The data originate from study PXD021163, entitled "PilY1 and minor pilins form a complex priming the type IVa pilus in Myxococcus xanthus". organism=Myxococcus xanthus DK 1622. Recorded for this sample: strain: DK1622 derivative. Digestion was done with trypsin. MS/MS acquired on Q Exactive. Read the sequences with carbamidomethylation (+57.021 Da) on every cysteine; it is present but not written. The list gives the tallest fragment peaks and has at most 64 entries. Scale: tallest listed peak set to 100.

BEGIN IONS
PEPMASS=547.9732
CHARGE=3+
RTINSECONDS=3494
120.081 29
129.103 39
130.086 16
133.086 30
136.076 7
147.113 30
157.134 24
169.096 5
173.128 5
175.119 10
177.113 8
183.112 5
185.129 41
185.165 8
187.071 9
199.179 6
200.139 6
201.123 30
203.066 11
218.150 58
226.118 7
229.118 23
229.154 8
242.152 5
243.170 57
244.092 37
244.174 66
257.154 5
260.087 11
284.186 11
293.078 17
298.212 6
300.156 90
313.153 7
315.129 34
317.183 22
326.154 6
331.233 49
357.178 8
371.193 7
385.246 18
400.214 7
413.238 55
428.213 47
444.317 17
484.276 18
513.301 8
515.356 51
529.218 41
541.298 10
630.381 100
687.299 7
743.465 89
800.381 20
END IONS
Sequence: IADQISDGVLDAIIAK
P(correct): 0.99
Elemental formula: C72H124N18O25
Theoretical neutral mass: 1640.8985 Da
Precursor error: -0.4 ppm
Share of listed intensity explained: 69%
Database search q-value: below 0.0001
Taxon: Myxococcus xanthus
Order taken from the database: I1-A2, S6-G8
Fragment matches: {"129.103": "y1-18", "130.086": "y1-17", "147.113": "y1", "157.134": "a2", "185.129": "b2", "187.071": "AD internal", "200.139": "y2-18", "201.123": "y2-17", "203.066": "SD internal", "218.150": "y2", "229.118": "LD internal", "242.152": "QI internal", "244.092": "DQ internal", "260.087": "SDG internal", "298.212": "AII internal", "300.156": "b3", "315.129": "ADQ internal", "331.233": "y3", "357.178": "DQI internal", "413.238": "LDAI internal", "428.213": "b4", "444.317": "y4", "513.301": "a5", "515.356": "y5", "541.298": "b5", "630.381": "y6", "743.465": "y7", "800.381": "b8"}